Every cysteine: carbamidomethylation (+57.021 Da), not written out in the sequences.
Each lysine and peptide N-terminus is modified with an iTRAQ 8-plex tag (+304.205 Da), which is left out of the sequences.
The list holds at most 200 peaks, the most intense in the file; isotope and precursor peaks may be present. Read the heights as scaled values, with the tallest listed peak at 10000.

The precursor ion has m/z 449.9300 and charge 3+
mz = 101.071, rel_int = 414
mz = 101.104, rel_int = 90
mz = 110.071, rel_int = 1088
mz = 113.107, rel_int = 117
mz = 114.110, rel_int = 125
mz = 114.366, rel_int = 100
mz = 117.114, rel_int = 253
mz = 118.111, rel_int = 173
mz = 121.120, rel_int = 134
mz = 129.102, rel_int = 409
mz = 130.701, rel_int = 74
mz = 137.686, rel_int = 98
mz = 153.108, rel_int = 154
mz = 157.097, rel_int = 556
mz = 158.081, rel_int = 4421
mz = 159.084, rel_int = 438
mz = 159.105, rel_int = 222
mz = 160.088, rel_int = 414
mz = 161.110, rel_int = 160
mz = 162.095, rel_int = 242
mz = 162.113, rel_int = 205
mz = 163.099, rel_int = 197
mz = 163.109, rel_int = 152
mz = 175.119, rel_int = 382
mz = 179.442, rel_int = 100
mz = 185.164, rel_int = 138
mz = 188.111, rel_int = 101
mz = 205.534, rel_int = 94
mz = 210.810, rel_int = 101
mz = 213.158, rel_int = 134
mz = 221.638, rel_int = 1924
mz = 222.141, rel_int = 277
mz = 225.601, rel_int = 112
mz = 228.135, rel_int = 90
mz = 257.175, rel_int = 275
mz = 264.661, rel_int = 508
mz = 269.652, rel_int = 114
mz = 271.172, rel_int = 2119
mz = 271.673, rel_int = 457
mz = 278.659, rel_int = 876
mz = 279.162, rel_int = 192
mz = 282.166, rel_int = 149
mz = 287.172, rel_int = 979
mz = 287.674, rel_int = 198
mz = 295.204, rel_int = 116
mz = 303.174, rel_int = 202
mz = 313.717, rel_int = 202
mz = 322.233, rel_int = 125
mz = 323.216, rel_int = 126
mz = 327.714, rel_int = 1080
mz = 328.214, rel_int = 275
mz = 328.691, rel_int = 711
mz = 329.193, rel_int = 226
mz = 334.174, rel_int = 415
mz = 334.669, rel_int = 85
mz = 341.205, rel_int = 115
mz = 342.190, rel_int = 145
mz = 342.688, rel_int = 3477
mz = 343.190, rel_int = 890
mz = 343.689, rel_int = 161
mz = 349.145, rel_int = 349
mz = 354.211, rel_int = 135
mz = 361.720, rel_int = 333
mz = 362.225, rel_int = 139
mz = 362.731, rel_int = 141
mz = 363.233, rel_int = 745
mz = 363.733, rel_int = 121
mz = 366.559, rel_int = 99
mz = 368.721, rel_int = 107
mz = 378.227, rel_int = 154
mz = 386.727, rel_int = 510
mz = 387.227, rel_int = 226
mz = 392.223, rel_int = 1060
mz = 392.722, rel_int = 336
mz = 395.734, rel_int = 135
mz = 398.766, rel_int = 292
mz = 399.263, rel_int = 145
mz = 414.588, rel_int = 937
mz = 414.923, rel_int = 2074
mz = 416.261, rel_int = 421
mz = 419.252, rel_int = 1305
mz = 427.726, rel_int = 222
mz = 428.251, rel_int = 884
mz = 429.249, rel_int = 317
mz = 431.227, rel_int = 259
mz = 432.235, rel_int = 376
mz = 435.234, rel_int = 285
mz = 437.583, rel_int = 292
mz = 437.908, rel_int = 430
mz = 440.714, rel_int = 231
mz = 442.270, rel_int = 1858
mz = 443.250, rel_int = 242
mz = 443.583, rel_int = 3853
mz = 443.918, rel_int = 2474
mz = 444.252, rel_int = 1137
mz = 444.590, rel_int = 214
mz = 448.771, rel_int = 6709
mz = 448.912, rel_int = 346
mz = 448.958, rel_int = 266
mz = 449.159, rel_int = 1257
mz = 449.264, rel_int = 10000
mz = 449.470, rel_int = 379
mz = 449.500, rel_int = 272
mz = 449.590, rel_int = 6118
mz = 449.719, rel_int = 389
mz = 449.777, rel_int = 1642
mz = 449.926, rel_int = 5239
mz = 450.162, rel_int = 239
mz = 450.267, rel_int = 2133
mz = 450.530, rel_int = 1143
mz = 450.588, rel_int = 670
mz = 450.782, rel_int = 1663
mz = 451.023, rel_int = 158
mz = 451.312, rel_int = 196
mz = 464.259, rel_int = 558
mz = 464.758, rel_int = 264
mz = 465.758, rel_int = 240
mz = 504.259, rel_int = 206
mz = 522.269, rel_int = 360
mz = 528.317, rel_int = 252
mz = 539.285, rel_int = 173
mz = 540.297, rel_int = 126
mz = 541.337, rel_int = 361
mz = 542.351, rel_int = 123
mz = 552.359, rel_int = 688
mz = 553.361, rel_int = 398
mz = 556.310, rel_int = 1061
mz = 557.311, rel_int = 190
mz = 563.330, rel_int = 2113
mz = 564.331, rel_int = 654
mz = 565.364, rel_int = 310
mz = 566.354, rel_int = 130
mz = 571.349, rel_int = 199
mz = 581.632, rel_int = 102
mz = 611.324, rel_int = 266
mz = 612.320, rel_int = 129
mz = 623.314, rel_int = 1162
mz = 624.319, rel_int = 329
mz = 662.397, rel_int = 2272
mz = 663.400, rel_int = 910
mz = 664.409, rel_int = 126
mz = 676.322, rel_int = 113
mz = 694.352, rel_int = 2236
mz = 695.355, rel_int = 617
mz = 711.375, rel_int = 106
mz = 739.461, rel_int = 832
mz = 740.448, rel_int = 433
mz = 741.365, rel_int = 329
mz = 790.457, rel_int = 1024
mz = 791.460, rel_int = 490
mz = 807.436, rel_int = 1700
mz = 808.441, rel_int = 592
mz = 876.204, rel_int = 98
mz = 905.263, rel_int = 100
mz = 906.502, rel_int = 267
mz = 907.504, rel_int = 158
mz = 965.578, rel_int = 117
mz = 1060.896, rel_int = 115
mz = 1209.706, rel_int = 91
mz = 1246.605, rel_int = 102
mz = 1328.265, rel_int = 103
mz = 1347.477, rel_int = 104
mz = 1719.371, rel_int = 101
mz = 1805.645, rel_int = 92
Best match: HVLATSPYR - confident, 99%
Modifications: only the fixed ones; Calculated monoisotopic mass: 1346.7613 Da; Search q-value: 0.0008; From protein: Uncharacterized protein (PHATRDRAFT_50598, B7GEM5); Position in protein: 939-947; Taxon: Phaeodactylum tricornutum; Residues whose order the peaks leave open: P7-Y8
Peak annotations:
m/z 175.119: y1 +R
m/z 435.234: y3 +PY
m/z 522.269: y4 +S
m/z 623.314: y5 +T
m/z 694.352: y6 +A
m/z 807.436: y7 +L
m/z 906.502: y8 +V
m/z 442.270: b1 +H
m/z 221.638: b1 2+
m/z 541.337: b2 +V
m/z 271.172: b2 2+
m/z 327.714: b3 2+ +L
m/z 363.233: b4 2+ +A
m/z 504.259: y4-H2O
m/z 449.926: p 3+
m/z 110.071: immonium H
m/z 113.107: reporter ion
m/z 114.110: reporter ion
m/z 117.114: reporter ion
m/z 118.111: reporter ion
m/z 121.120: reporter ion
m/z 222.141: b1 2+ M+1
m/z 271.673: b2 2+ M+1
m/z 328.214: b3 2+ M+1
m/z 363.733: b4 2+ M+1
m/z 624.319: y5 M+1
m/z 695.355: y6 M+1
m/z 808.441: y7 M+1
m/z 907.504: y8 M+1

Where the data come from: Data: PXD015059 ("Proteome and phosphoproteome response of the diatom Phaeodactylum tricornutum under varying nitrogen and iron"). The analysed material came from Phaeodactylum tricornutum. Recorded for this sample: material: cells. Enzyme: trypsin. Measurements were performed with LTQ Orbitrap Velos as the instrument.